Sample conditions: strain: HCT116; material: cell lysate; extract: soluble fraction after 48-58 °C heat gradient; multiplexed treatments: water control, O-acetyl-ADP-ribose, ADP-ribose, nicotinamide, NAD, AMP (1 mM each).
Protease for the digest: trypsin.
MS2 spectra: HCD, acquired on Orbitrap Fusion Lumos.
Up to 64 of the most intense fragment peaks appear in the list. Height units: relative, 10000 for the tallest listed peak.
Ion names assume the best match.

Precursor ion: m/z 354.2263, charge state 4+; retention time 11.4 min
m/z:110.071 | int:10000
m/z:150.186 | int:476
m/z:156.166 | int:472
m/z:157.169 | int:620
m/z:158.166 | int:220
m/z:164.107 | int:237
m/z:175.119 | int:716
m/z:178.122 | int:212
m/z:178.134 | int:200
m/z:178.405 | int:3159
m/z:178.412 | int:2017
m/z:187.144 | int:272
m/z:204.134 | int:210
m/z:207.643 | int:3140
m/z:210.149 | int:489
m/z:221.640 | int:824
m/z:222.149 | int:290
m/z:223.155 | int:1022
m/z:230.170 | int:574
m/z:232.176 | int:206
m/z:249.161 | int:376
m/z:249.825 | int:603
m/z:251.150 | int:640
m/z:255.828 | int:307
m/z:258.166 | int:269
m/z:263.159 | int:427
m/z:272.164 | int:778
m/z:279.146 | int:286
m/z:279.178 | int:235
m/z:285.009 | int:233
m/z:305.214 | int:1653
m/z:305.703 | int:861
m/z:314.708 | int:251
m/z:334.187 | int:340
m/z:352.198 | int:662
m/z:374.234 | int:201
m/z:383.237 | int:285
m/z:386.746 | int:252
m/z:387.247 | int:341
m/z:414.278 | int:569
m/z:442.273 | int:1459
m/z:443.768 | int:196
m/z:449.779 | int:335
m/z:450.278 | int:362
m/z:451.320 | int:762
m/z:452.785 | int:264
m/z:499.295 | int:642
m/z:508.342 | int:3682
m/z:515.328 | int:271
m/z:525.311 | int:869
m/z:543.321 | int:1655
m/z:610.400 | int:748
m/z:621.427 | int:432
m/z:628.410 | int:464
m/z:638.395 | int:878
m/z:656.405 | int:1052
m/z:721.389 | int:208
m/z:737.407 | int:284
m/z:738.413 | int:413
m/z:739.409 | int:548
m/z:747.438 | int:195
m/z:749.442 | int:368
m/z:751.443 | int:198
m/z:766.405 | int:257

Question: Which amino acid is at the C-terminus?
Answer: That is lysine (K).

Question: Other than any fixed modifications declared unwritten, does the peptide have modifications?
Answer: Yes - a TMTpro tag on the N-terminus and a TMTpro tag on K7.

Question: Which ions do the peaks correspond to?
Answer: 451.320: y1; 508.342: y2; 621.427: y3; 442.273: b1; 221.640: b1++; 543.321: b2; 272.164: b2++; 656.405: b3; 525.311: b2-H2O; 263.159: b2-H2O++; 638.395: b3-H2O; 414.278: a1; 515.328: a2; 628.410: a3; 223.155: internal IH-CO; 251.150: internal IH; 334.187: internal TIH-H2O; 352.198: internal TIH; 110.071: immonium H; 305.214: tag ion

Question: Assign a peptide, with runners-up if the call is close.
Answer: [TMTpro]-HTIHIGK[TMTpro]
Confidence in the match: 0.99

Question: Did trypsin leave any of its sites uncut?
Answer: No missed sites.